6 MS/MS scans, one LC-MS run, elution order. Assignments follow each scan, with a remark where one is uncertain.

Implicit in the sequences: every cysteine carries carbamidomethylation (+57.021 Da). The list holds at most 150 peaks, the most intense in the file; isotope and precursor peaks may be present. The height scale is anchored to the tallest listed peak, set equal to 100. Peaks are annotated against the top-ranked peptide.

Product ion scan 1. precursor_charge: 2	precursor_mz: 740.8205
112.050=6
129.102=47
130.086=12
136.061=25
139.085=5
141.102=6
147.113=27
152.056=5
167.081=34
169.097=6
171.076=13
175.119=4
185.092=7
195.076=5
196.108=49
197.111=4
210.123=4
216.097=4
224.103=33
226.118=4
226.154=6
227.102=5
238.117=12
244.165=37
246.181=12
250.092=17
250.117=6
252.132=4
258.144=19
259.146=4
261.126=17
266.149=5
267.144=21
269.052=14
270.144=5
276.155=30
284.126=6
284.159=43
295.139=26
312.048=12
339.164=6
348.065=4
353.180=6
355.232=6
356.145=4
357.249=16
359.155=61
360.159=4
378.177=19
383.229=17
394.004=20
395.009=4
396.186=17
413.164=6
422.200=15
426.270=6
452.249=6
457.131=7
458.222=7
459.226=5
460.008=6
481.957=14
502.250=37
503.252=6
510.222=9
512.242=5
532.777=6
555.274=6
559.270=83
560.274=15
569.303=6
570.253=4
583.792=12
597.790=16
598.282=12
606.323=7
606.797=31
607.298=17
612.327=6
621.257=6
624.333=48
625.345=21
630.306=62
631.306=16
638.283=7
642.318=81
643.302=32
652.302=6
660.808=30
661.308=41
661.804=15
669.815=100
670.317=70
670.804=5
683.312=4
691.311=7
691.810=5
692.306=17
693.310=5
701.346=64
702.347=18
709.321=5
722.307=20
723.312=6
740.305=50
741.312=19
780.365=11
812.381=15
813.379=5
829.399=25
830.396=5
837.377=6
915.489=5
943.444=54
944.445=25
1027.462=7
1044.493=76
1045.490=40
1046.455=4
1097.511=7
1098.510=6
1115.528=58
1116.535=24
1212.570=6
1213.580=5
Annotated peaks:
129.10: y1-18
130.09: y1-17
147.11: y1
171.08: b2-98
226.12: internal AGP
252.13: internal PAT-18
258.14: y2-18
259.15: y2-18 isotope
269.05: b2
270.14: internal PAT
276.16: y2
284.13: internal GPE
339.16: b4-98
356.15: internal PEE
413.16: internal GPEE
502.25: y4
503.25: y4 isotope
512.24: internal PATNQ
559.27: y5
560.27: y5 isotope
597.79: y12-18(2+)
598.28: y12-17(2+)
606.80: y12(2+)
607.30: y12(2+) isotope
630.31: y6
631.31: y6 isotope
701.35: y7
702.35: y7 isotope
812.38: y8-17
813.38: y8-17 isotope
829.40: y8
830.40: y8 isotope
943.44: y9
944.45: y9 isotope
1027.46: y10-17
1044.49: y10
1045.49: y10 isotope
1097.51: y11-18
1098.51: y11-18 isotope
1115.53: y11
1116.54: y11 isotope
1212.57: y12
1213.58: y12 isotope
Top hit: TS[Phospho]PATNQAAGPEEK
Match probability: 90%
Competing matches: T[Phospho]SPATNQAAGPEEK (5%)
These differ only in where the modification sits.
Molecular formula: C57H94N17O27P | Source protein: Purkinje cell protein 4-like protein 1 (PCP4L1, H9FYP4) | Neutral mass: 1479.626 Da

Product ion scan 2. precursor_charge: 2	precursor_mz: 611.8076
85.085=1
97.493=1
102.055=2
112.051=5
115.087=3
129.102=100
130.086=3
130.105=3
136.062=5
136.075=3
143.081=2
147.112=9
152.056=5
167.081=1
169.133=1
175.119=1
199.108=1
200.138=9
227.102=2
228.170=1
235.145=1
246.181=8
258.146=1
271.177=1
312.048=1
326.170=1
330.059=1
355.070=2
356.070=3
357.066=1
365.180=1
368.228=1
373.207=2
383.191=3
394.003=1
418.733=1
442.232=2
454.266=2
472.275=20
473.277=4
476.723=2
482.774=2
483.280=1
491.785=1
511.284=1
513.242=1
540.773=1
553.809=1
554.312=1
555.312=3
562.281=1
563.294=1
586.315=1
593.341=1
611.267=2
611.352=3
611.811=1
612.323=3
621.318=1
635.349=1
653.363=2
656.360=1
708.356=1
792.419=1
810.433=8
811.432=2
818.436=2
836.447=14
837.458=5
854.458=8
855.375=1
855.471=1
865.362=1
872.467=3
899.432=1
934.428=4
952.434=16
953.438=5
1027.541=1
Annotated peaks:
102.06: imm. E
115.09: a2
129.10: y1-18
130.09: y1-17
130.11: y1-18 isotope
143.08: b2
147.11: y1
228.17: y2-18
235.15: b5(2+)
246.18: y2
271.18: b3
326.17: internal PEV
368.23: b4
454.27: y4-18
472.28: y4
473.28: y4 isotope
476.72: y8(2+)
491.79: y9-98(2+)
540.77: y9(2+)
555.31: y5-98
611.81: p(2+)
653.36: b7-98
656.36: y6-98
854.46: y8-98
855.38: y7
934.43: y8-18
952.43: y8
953.44: y8 isotope
Top hit: AAKPTTT[Phospho]PEVK
Match probability: 90%
Competing matches: AAKPTT[Phospho]TPEVK (5%)
These differ only in where the modification sits.
Molecular formula: C50H88N13O20P | Neutral mass: 1221.601 Da

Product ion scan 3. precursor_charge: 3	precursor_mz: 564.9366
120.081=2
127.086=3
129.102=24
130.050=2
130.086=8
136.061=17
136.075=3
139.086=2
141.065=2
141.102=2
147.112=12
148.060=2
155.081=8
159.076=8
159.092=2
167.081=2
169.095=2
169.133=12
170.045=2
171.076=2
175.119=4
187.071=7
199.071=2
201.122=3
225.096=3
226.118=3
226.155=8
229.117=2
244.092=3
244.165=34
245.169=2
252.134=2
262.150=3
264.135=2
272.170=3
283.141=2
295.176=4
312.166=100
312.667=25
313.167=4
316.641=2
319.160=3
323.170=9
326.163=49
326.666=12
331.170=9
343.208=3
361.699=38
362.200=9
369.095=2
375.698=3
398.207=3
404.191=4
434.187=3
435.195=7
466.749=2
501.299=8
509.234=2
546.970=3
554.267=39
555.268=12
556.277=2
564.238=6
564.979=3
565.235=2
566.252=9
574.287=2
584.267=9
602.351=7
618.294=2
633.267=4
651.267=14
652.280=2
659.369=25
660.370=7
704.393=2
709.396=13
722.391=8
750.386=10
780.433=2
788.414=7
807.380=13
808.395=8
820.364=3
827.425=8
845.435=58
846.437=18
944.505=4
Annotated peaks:
127.09: internal PG-28
129.10: y1-18
130.09: y1-17
141.07: internal GT-18
147.11: y1
155.08: internal PG
159.08: internal GT
187.07: internal GE
201.12: internal SL
226.16: y2-18
244.09: internal GEG
244.17: y2
245.17: y2 isotope
326.16: b7-98(2+)
326.67: b7-98(2+) isotope
331.17: b3
375.70: b8-98(2+)
501.30: y5
554.27: b6-98
555.27: b6-98 isotope
556.28: b6-98 2nd isotope
602.35: y6
659.37: y7
660.37: y7 isotope
750.39: b8-98
788.41: y8
827.43: y9-18
845.44: y9
846.44: y9 isotope
944.51: y10
Top hit: SRSPGS[Phospho]PVGEGTGSLPK
Match probability: 95%
Competing matches: none
Molecular formula: C67H114N21O28P | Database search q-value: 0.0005 | Source protein: Alpha-adducin (ADD1, G7MFT4) | Neutral mass: 1691.788 Da

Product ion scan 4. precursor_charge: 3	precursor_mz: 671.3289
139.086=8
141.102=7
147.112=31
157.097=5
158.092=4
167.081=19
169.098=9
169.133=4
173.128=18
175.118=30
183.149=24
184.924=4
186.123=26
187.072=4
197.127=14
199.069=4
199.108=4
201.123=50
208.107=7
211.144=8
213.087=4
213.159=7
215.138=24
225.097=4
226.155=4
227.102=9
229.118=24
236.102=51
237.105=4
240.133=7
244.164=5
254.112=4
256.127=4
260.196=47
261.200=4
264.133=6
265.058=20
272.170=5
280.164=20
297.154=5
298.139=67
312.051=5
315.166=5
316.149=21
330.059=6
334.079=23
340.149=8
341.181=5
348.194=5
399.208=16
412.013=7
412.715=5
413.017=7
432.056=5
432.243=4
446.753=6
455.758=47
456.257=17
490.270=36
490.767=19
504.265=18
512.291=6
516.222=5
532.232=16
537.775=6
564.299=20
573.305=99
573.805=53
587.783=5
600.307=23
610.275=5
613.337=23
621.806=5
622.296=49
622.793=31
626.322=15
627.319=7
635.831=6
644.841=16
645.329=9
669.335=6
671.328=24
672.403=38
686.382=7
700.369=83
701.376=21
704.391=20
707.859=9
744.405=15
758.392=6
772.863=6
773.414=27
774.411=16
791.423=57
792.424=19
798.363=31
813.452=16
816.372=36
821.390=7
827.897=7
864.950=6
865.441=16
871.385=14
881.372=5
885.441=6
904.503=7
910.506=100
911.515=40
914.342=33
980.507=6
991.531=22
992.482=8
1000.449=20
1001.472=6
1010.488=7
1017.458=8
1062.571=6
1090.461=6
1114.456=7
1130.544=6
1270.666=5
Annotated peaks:
147.11: y1
169.10: b2-17
186.12: b2
260.20: y2
261.20: y2 isotope
298.14: internal PEA
315.17: internal GGVT
432.24: y4
626.32: b8-98
635.83: y13-18(2+)
644.84: y13(2+)
671.33: p(3+)
686.38: y7-18
704.39: y7
707.86: y15-98(2+)
758.39: y16-98(2+)
773.41: y8-18
774.41: y8-18 isotope
791.42: y8
792.42: y8 isotope
798.36: y16-18(2+)
827.90: b19-98(2+)
904.50: y9
991.53: y10
1010.49: b12-98
1062.57: y11
1090.46: b12-18
1270.67: y13-18
Top hit: GKGGVTGS[Phospho]PEASISGSKGDLK
Match probability: 98%
Competing matches: none
Molecular formula: C80H139N24O34P | Source protein: AHNAK nucleoprotein (AHNAK, A0A5F7ZZ82) | Neutral mass: 2010.965 Da

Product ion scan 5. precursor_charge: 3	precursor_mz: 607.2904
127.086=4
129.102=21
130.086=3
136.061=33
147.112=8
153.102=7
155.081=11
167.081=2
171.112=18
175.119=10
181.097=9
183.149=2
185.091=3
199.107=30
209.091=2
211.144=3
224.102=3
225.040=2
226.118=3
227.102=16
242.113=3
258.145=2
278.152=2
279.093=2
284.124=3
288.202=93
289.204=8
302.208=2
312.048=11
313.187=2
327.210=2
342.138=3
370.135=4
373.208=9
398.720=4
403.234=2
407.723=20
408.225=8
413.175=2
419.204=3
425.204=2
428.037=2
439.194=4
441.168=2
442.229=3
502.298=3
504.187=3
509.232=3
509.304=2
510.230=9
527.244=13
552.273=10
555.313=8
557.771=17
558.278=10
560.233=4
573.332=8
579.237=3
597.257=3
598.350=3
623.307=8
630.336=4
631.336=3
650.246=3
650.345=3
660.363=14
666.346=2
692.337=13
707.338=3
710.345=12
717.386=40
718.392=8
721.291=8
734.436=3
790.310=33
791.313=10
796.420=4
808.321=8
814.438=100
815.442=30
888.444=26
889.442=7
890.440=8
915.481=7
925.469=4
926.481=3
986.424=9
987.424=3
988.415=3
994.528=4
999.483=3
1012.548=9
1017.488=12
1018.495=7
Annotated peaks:
127.09: internal PG-28
155.08: internal PG
167.08: internal SP-18
171.11: internal AV
175.12: y1
181.10: internal PT-18
183.15: a2
185.09: internal SP
199.11: internal PT
211.14: b2
224.10: internal PGS-18
242.11: internal PGS
258.15: internal SAV
288.20: y2
289.20: y2 isotope
398.72: y8-18(2+)
403.23: y3
407.72: y8(2+)
408.23: y8(2+) isotope
502.30: y4
504.19: b5-18
527.24: internal PGSAVD
552.27: b7-98
573.33: y5
623.31: b8-98
650.25: b7
660.36: y6
710.35: b9-98
717.39: y7
718.39: y7 isotope
721.29: b8
790.31: b9-18
791.31: b9-18 isotope
796.42: y8-18
808.32: b9
814.44: y8
815.44: y8 isotope
915.48: y9
988.42: b11-18
994.53: y10-18
1012.55: y10
Top hit: LPS[Phospho]GSGAASPTPGSAVDIR
Match probability: 65%
Competing matches: LPSGS[Phospho]GAASPTPGSAVDIR (30%)
These differ only in where the modification sits.
Source protein: AHNAK nucleoprotein (AHNAK, A0A5F7ZZ82) | Neutral mass: 1818.849 Da

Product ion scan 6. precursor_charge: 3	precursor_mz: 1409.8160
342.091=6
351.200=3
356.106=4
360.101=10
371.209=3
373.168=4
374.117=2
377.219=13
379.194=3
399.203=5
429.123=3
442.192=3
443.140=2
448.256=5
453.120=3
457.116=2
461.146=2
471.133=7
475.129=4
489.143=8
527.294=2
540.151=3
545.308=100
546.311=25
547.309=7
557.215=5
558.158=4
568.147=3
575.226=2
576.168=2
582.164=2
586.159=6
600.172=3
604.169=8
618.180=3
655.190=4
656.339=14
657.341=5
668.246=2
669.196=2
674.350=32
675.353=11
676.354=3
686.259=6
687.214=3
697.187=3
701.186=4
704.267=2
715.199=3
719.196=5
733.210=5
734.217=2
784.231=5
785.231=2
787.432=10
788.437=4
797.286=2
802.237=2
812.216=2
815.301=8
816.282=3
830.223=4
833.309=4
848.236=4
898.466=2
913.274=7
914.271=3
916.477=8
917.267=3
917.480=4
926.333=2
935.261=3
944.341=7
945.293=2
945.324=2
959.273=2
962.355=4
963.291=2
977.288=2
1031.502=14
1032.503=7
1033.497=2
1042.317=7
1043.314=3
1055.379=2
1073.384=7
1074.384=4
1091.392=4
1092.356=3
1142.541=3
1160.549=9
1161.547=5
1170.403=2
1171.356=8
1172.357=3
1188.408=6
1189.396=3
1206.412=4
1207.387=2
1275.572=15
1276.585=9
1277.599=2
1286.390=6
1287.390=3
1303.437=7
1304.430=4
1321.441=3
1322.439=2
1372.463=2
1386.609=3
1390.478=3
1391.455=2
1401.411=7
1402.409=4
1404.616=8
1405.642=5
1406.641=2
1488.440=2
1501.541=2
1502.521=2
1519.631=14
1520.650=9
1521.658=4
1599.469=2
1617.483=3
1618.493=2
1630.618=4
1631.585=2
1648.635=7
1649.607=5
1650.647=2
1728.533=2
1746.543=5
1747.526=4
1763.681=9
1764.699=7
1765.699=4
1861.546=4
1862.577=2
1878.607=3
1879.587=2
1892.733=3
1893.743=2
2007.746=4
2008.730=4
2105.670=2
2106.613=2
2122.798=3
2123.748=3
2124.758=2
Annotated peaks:
342.09: internal EDD-18
356.11: internal DEE-18
360.10: internal EDD
373.17: b3
374.12: internal DEE
377.22: y3
399.20: internal PAVM
442.19: b4-98
448.26: y4
461.15: internal DSEE
475.13: internal DDED
489.14: internal EEDD
545.31: y5
546.31: y5 isotope
547.31: y5 2nd isotope
557.22: b5-98
655.19: b5
656.34: y6-18
657.34: y6-18 isotope
674.35: y6
675.35: y6 isotope
676.35: y6 2nd isotope
686.26: b6-98
784.23: b6
785.23: b6 isotope
787.43: y7
788.44: y7 isotope
815.30: b7-98
898.47: y8-18
913.27: b7
914.27: b7 isotope
916.48: y8
917.48: y8 isotope
944.34: b8-98
1031.50: y9
1032.50: y9 isotope
1033.50: y9 2nd isotope
1042.32: b8
1043.31: b8 isotope
1073.38: b9-98
1074.38: b9-98 isotope
1142.54: y10-18
1160.55: y10
1161.55: y10 isotope
1171.36: b9
1172.36: b9 isotope
1188.41: b10-98
1275.57: y11
1276.59: y11 isotope
1286.39: b10
1287.39: b10 isotope
1303.44: b11-98
1304.43: b11-98 isotope
1386.61: y12-18
1390.48: b12-98
1401.41: b11
1402.41: b11 isotope
1404.62: y12
1488.44: b12
1519.63: y13
1599.47: b13-18
1617.48: b13
1618.49: b13 isotope
1728.53: b14-18
1746.54: b14
1763.68: y15
1764.70: y15 isotope
1765.70: y15 2nd isotope
1861.55: b15
1878.61: b16-98
1892.73: y16
1893.74: y16 isotope
2007.75: y17
2122.80: y18
Top hit: KEDS[Phospho]DEEEEDDSEEDDEDDEDEDEDEDEIEPAVMK
Match probability: 99%
Competing matches: none
Molecular formula: C160H236N37O93PS | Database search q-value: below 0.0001 | Neutral mass: 4226.426 Da

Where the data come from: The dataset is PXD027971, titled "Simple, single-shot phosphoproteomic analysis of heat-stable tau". Species listed for the study: Macaca mulatta and Rattus norvegicus. The sample: material: dorsolateral prefrontal cortex; time: 15.5 years of age; age group: young; extract: heat-stable fraction, TiO2 phosphopeptide enrichment. Digestion enzyme: trypsin. Run on Q Exactive.